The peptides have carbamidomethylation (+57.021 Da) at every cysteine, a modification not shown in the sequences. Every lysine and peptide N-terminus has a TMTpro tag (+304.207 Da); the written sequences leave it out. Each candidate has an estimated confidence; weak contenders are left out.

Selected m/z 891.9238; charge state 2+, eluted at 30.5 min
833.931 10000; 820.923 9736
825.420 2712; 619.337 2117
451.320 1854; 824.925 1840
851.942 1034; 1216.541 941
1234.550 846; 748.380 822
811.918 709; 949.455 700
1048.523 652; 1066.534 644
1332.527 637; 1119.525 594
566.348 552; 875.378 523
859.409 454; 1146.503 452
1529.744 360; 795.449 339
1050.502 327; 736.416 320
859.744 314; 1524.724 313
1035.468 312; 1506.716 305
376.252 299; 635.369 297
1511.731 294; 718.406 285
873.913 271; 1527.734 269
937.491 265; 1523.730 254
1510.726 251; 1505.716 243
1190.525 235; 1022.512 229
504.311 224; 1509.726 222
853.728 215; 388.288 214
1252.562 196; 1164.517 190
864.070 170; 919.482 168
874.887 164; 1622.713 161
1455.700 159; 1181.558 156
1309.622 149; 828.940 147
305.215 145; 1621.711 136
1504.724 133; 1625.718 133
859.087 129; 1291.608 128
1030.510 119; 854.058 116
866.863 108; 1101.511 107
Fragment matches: 305.215 is cleaved tag; 376.252 is b1; 451.320 is y1; 504.311 is b2; 566.348 is y2; 619.337 is b3; 635.369 is y3-98; 736.416 is y4-98; 748.380 is b4; 937.491 is y6-98; 949.455 is b6; 1022.512 is a7; 1035.468 is y6; 1050.502 is b7; 1066.534 is y7-98; 1119.525 is b8-98; 1146.503 is y7-18; 1164.517 is y7; 1181.558 is y8-98; 1234.550 is b9-98; 1309.622 is y9-98; 1332.527 is b9
Peptide candidates:
  AQDESNTS(ph)DK: very strong
Chemical formula: C57[13C]14H118N15[15N]4O31P
Error: +0.0 ppm
Explained intensity: 26%
Bond coverage: 8 of 9
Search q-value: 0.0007
Source protein: CCAAT-box DNA binding protein subunit B (PF3D7_0618000, C6KT20)
Residues: 40-49
Taxon: Plasmodium falciparum

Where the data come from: The biological material was derived from Plasmodium falciparum 3D7. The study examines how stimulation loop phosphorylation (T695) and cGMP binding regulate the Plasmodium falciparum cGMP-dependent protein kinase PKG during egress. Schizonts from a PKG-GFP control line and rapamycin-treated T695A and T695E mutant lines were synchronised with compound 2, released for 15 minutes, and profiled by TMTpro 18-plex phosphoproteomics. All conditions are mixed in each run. Digestion enzyme: trypsin. Spectra from Orbitrap Eclipse, fragmentation method CID.